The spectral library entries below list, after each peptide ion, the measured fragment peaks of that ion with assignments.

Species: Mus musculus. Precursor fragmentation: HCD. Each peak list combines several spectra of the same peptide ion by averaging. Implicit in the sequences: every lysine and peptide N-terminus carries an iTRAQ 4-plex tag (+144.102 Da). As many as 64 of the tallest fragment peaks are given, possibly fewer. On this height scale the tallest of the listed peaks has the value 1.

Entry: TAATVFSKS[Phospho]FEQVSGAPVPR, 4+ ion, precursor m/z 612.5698
101.071,"0.068"[imm(Q)]  117.386,"0.045"  120.081,"0.252"[imm(F)]  126.263,"0.045"  130.740,"0.056"  141.567,"0.049"
177.886,"0.047"  178.847,"0.047"  234.650,"0.375"[y4^2]  238.795,"0.051"  255.145,"0.116"[y2-NH3]  256.052,"0.044"
272.172,"0.143"[y2]  284.022,"0.045"  360.235,"0.062"[a3]  407.184,"0.046"  460.275,"0.044"  468.292,"1.000"[y4]
471.269,"0.150"[b4-H2O]  480.600,"0.056"  485.254,"0.048"  489.276,"0.197"[b4]  490.746,"0.050"  539.326,"0.140"[y5]
547.826,"0.081"[b8^2]  548.323,"0.107"[b8^2 M+1]  570.340,"0.155"[b5-H2O]  579.629,"0.046"  580.684,"0.066"  582.333,"0.131"[b9-H3PO4^2]
585.308,"0.087"  588.350,"0.243"[b5]  596.349,"0.588"[y6]  655.869,"0.320"[b10-H3PO4^2]  683.382,"0.916"[y7]  694.706,"0.046"
705.377,"0.047"  707.379,"0.053"  720.391,"0.413"[b11-H3PO4^2]  722.387,"0.048"  735.407,"0.074"[b6]  768.885,"0.063"
769.380,"0.312"[b11^2]  770.422,"0.084"  782.451,"0.227"[y8]  783.440,"0.074"[y8 M+1]  784.419,"0.581"[b12-H3PO4^2]  789.186,"0.050"
807.931,"0.068"[y14-H3PO4^2]  833.408,"0.445"[b12^2]  855.619,"0.046"  868.932,"0.061"  896.968,"0.101"  905.963,"0.063"
945.952,"0.072"  1006.321,"0.055"  1251.109,"0.051"  1347.597,"0.059"  1372.531,"0.047"  1460.485,"0.048"
1539.155,"0.045"  1705.228,"0.049"  1870.089,"0.045"  1885.116,"0.048"
Probability correct: 90%
Alternative assignments: TAATVFS[Phospho]KSFEQVSGAPVPR (5%)

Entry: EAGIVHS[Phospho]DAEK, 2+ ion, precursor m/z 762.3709
110.071,"0.218"[imm(H)]  145.108,"0.245"[tag ion]  163.120,"0.121"  228.182,"0.060"  231.509,"0.026"  237.136,"0.042"[internal VH]
242.149,"0.030"[internal AGI]  246.156,"0.207"[a1]  247.153,"0.025"  274.151,"0.268"[b1]  275.767,"0.028"  291.214,"0.383"[y1]
296.517,"0.026"  317.189,"0.051"  322.117,"0.056"  345.188,"0.120"[b2]  369.528,"0.025"  402.210,"1.000"[b3]
406.703,"0.101"[y6-H3PO4^2]  420.257,"0.144"[y2]  432.253,"0.025"  456.233,"0.055"[y7-H3PO4^2]  468.237,"0.030"[b8-H3PO4^2]  475.297,"0.027"
484.261,"0.073"  487.298,"0.425"[a4]  491.294,"0.456"[y3]  497.273,"0.034"  514.304,"0.041"  515.293,"0.761"[b4]
522.195,"0.106"  540.204,"0.077"  571.284,"0.027"  572.315,"0.117"  606.326,"0.111"[y4]  614.362,"0.310"[b5]
642.382,"0.038"  657.336,"0.034"  668.294,"0.069"  675.341,"0.371"[y5-H3PO4]  690.378,"0.087"  693.355,"0.049"
703.336,"0.103"  713.381,"0.249"[precursor-H3PO4^2]  718.375,"0.035"  722.382,"0.035"  767.354,"0.039"  794.386,"0.052"
811.406,"0.033"  812.398,"0.736"[y6-H3PO4]  830.412,"0.049"  831.375,"0.026"  893.452,"0.044"  911.469,"0.206"[y7-H3PO4]
929.521,"0.034"  935.479,"0.070"  1006.489,"0.028"  1081.558,"0.037"  1082.579,"0.043"  1135.573,"0.031"
1152.597,"0.137"  1205.421,"0.025"  1263.646,"0.065"  1281.651,"0.216"
Probability correct: 99%